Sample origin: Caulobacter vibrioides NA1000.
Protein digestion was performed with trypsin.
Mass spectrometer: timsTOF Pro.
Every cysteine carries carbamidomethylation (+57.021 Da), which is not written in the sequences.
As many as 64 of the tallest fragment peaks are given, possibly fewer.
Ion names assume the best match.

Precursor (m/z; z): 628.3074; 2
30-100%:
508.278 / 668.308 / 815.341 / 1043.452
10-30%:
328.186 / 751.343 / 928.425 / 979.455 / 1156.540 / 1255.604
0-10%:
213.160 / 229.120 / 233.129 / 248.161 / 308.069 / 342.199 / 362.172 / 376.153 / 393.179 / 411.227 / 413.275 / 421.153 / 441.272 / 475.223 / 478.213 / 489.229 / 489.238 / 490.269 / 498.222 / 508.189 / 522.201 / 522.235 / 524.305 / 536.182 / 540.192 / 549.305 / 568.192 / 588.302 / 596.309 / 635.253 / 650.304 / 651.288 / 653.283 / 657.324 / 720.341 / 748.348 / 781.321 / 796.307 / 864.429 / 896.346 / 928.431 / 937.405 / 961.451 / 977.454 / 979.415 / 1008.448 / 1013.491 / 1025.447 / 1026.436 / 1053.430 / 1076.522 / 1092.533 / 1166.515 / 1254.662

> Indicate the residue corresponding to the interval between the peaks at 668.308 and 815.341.
The residue matching the gap of 147.033 is methionine (M) with oxidation, residue mass 147.035.

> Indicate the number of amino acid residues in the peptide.
Its length is 10 residues.

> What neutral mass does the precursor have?
By the relation M = (m/z − 1.00728) × 2, M is 1254.600 Da.

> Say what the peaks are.
248.161: y2 +TK
411.227: y3 +Y
508.278: y4 +P
668.308: y5 +C
815.341: y6 +M[Oxidation]
928.425: y7 +L
1043.452: y8 +D
522.235: y8^2
1156.540: y9 +I
213.160: b2 +VI
328.186: b3 +D
441.272: b4 +L
588.302: b5 +M[Oxidation]
748.348: b6 +C
1008.448: b8 +PY
490.269: y4-H2O
650.304: y5-H2O
651.288: y5-NH3
751.343: y6-CH4SO
864.429: y7-CH4SO
979.455: y8-CH4SO
1025.447: y8-H2O
1026.436: y8-NH3
1092.533: y9-CH4SO
524.305: b5-CH4SO
413.275: a4
720.341: a6
596.309: prec-CH4SO^2
1255.604: prec
229.120: int ID
362.172: int PYT
376.153: int DLM[Oxidation]
421.153: int CPY
489.238: int IDLM[Oxidation]
522.201: int CPYT
536.182: int DLM[Oxidation]C
568.192: int M[Oxidation]CPY

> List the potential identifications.
VIDLM[Oxidation]CPYTK (prob. 0.99)

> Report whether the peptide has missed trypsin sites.
No missed cleavages.